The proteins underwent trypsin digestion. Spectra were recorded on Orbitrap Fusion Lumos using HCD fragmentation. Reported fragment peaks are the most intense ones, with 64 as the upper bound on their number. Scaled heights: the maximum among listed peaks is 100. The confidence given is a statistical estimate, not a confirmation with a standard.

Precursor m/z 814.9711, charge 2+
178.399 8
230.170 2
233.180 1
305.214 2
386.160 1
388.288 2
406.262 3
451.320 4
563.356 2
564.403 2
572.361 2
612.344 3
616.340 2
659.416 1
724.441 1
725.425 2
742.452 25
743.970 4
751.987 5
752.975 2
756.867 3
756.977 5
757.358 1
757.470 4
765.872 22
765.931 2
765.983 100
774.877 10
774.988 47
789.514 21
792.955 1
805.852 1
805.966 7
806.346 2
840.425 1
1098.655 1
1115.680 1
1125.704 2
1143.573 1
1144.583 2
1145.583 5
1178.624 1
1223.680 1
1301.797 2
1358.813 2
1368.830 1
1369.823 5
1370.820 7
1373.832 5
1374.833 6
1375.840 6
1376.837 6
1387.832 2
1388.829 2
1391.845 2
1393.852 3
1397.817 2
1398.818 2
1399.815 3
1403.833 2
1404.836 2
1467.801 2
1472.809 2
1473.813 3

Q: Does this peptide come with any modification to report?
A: Yes, record a TMTpro tag on the N-terminus, phosphorylation on T4 and a TMTpro tag on K8.

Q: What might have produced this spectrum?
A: [TMTpro]-TPRT[Phospho]PQLK[TMTpro]
Conf.: 99%

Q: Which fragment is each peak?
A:
305.214  tag ion
406.262  b1+
451.320  y1+
563.356  y7-H3PO4++
564.403  y2+
612.344  y7++
659.416  b3+
742.452  b4-H3PO4+
765.983  parent-H3PO4++
789.514  y4+
805.966  parent-H2O++
840.425  b4+
1125.704  y7-H3PO4+
1178.624  b7+
1223.680  y7+

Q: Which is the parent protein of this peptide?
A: La-related protein 1 (LARP1, Q6PKG0), residues 785 to 792.

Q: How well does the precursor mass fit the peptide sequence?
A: The m/z should be 814.9727 in theory, so the error is -1.9 ppm.